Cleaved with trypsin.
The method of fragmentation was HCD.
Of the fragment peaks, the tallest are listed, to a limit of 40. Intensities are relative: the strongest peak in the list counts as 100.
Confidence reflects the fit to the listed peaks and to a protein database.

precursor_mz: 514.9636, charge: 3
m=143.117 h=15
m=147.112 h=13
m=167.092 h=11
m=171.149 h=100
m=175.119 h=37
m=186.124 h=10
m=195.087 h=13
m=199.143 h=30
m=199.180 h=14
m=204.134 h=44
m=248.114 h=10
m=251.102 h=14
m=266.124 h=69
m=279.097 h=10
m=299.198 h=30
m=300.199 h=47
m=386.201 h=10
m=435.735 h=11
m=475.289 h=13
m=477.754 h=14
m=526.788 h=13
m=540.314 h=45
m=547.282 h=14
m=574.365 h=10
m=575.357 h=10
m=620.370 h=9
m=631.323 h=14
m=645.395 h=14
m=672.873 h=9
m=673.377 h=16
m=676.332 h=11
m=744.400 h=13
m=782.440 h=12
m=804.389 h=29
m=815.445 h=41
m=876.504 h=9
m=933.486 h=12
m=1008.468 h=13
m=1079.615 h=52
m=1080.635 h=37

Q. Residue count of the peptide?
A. Residues: 16.

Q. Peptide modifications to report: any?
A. No, nothing to report.

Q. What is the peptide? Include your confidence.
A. VVAGHPSIHAVTAVGK
Confidence: 99%

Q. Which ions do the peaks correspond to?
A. y1 (147.112), a2 (171.149), y2-H2O (186.124), b2 (199.143), y2 (204.134), internal AGH (266.124), y5 (475.289), y11²⁺ (540.314), y6 (574.365), y7 (645.395), y14²⁺ (672.873), y8 (782.440), y11 (1079.615)

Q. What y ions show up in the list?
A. y1, y2, y5, y6, y7, y8, y11 and y14.

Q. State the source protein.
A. 2-hydroxymuconic semialdehyde dehydrogenase (Bd0581, Q6MQ98, Bdellovibrio bacteriovorus), residues 200 to 215.